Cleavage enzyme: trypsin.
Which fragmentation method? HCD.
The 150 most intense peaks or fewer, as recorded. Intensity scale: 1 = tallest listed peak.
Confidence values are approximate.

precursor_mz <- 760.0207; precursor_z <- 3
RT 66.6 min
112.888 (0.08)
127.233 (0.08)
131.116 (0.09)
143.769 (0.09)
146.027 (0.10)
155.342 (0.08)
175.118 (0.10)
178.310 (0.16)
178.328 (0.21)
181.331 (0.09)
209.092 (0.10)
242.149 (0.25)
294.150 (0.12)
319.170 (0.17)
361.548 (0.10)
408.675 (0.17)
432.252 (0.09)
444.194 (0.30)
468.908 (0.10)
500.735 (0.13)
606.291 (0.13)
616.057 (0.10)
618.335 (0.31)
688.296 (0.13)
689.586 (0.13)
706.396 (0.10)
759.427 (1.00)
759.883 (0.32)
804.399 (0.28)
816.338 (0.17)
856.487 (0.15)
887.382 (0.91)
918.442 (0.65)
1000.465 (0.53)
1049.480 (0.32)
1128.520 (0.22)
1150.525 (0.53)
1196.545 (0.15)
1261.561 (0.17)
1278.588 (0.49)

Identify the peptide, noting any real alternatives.
DRTDAEQAIQTMNGEWLGSR, 0.99

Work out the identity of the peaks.
175.118 [y1], 319.170 [y3], 432.252 [y4], 618.335 [y5], 804.399 [y7], 918.442 [y8], 1049.480 [y9], 1150.525 [y10], 1278.588 [y11], 816.338 [b7], 408.675 [b7++], 887.382 [b8], 444.194 [b8++], 1000.465 [b9], 500.735 [b9++], 1128.520 [b10], 1261.561 [y11-NH3], 606.291 [b11-H2O++], 242.149 [internal-IQ]

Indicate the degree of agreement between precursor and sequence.
Theoretical m/z = 760.0221, thus error = -1.8 ppm.

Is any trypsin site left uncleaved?
Number missed: 1, directly after R2.

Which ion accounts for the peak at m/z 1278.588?
The peak at m/z 1278.588 comes from y11, that is, the last 11 residues (QTMNGEWLGSR), charge 1+.

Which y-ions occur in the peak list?
y1, y3, y4, y5, y7, y8, y9, y10 and y11.